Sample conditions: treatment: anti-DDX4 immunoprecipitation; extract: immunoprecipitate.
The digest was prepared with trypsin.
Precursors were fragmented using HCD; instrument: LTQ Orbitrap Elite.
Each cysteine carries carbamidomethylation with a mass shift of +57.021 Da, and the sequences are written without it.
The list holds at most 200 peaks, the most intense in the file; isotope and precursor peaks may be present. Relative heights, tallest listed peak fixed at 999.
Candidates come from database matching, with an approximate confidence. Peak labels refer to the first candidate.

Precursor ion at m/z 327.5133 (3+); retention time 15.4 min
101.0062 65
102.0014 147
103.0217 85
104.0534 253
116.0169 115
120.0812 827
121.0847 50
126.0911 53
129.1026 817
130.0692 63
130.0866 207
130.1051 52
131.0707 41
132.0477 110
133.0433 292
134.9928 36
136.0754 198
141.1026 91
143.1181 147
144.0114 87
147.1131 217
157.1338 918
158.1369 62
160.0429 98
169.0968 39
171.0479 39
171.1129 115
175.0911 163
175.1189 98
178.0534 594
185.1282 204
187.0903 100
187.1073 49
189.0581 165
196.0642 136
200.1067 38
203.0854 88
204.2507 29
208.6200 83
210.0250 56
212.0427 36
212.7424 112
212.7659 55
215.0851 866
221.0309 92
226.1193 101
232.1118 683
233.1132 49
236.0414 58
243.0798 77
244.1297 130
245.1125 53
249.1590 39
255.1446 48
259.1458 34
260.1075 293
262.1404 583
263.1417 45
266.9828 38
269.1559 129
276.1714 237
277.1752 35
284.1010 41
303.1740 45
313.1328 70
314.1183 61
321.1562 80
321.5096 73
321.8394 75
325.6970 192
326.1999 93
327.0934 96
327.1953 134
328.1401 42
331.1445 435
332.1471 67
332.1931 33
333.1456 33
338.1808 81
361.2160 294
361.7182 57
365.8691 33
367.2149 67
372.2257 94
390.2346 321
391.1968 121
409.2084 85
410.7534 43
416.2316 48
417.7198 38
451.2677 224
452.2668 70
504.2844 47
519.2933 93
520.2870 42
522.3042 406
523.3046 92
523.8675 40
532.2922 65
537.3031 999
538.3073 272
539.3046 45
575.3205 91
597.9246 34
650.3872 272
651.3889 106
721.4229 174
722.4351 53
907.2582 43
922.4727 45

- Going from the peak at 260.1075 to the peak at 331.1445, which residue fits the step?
  Spacing 71.0370 -> alanine (A), residue mass 71.0371.

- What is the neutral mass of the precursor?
  Applying (m/z − 1.00728) × 3 yields 979.518 Da.

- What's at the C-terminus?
  K = lysine.

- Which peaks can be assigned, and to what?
  F immonium = 120.0812; F immonium isotope = 121.0847; y(1)-H2O = 129.1026; y(1)-NH3 = 130.0866; y(1)-H2O isotope = 130.1051; a(1) = 133.0433; int(VA-CO) = 143.1181; y(1) = 147.1131; int(AI-CO) = 157.1338; int(AI-CO) isotope = 158.1369; int(VA) = 171.1129; int(AI) = 185.1282; y(3)-NH3++ = 187.1073; a(2) = 232.1118; a(2) isotope = 233.1132; y(2)-H2O = 244.1297; y(2)-NH3 = 245.1125; b(2) = 260.1075; y(2) = 262.1404; y(2) isotope = 263.1417; y(4)++ = 269.1559; int(FK) = 276.1714; int(FK) isotope = 277.1752; b(3)-H2O = 313.1328; p-H2O+++ = 321.5096; p-NH3+++ = 321.8394; y(5)++ = 325.6970; y(5)++ isotope = 326.1999; b(3) = 331.1445; b(3) isotope = 332.1471; y(6)++ = 361.2160; y(6)++ isotope = 361.7182; y(3)-H2O = 372.2257; y(3) = 390.2346; int(FKD) = 391.1968; y(7)++ = 410.7534; int(IFKD) = 504.2844; y(4)-H2O = 519.2933; y(4) = 537.3031; y(4) isotope = 538.3073; y(5) = 650.3872; y(5) isotope = 651.3889; y(6) = 721.4229

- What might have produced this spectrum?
  CVAIFKDK
ID confidence: firm, 99%

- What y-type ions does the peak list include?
  y1, y2, y3, y4, y5, y6 and y7.

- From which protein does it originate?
  mRNA export factor RAE1 (RAE1, P78406), residues 217 to 224.